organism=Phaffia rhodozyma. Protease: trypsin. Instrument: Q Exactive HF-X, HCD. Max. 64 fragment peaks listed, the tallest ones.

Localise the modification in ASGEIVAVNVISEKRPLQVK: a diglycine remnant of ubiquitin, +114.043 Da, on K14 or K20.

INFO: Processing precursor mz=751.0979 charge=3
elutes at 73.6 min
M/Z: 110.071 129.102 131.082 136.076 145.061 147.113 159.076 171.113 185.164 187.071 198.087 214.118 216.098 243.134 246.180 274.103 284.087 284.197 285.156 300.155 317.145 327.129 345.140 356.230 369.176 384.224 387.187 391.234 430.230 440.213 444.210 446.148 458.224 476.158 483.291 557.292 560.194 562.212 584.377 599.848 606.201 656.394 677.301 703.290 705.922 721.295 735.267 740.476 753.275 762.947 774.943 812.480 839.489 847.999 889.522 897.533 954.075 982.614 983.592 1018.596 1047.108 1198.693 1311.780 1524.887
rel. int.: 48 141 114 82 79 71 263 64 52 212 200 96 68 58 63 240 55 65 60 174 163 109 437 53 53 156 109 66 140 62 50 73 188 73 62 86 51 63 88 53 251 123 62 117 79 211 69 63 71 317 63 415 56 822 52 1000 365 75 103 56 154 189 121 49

The observation of y1 at 147.113, y5 at 584.377 and y6 at 740.476 is consistent with K14 and inconsistent with K20. The residue carrying it is K14: ASGEIVAVNVISEK[GG]RPLQVK.

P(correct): 99%
Ion assignments:
129.10,y1-H2O
131.08,a2
145.06,internal SG
147.11,y1
159.08,b2
171.11,internal VA
187.07,internal GE
198.09,b3-H2O
214.12,internal VN
216.10,b3
243.13,internal EI
246.18,y2
274.10,internal SGE
284.20,internal IVA
285.16,internal AVN
300.16,internal GEI
317.15,a4
327.13,b4-H2O
345.14,b4
356.23,y3-H2O
384.22,internal VAVN
387.19,internal SGEI
430.23,a5
440.21,b5-H2O
458.22,b5
557.29,b6
584.38,y5
599.85,y9²⁺
656.39,y10²⁺
705.92,y11²⁺
740.48,y6
762.95,y12²⁺
812.48,y13²⁺
839.49,y14-NH3²⁺
848.00,y14²⁺
897.53,y15²⁺
954.08,y16²⁺
982.61,y7
1018.60,y17²⁺
1047.11,y18²⁺
1198.69,y9
1311.78,y10
1524.89,y12